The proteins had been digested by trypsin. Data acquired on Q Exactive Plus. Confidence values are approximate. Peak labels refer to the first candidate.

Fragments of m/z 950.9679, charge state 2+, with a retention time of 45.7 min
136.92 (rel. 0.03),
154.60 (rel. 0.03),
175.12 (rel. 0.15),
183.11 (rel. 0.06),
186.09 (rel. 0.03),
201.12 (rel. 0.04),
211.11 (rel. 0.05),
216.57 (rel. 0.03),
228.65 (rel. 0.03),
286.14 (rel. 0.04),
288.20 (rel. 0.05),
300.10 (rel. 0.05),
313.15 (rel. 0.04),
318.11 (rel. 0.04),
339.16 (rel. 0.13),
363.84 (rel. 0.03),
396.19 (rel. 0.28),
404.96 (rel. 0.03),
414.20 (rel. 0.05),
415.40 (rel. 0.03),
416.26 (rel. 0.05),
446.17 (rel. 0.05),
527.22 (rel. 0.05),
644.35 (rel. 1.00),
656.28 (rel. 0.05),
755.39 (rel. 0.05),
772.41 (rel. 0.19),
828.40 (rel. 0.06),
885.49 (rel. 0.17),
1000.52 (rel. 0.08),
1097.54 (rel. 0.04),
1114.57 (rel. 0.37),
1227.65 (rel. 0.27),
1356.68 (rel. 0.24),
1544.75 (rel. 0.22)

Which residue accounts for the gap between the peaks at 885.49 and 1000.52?
Measured gap 115.03 versus residue mass 115.03: a match to aspartate (D).

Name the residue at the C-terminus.
Arginine, symbol R.

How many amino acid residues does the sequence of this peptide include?
It contains 16 residues.

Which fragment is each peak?
y(1) 175.12
y(2) 288.20
y(3) 416.26
y(5) 644.35
y(6) 772.41
y(7) 885.49
y(8) 1000.52
y(9) 1114.57
y(10) 1227.65
y(11) 1356.68
y(13) 1544.75
b(4) 414.20
y(6)-NH3 755.39
y(9)-NH3 1097.54
y(14)-NH3²⁺ 828.40
b(2)-H2O 211.11
b(3)-H2O 339.16
b(4)-H2O 396.19
b(5)-H2O 527.22
a(2) 201.12
int QG 186.09
int GME-H2O 300.10
int GME 318.11

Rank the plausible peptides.
EVQGMEINDLQPMQIR
Match probability: 99%

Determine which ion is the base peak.
At m/z 644.35: y(5), corresponding to the last 5 residues (PMQIR), charge 1+.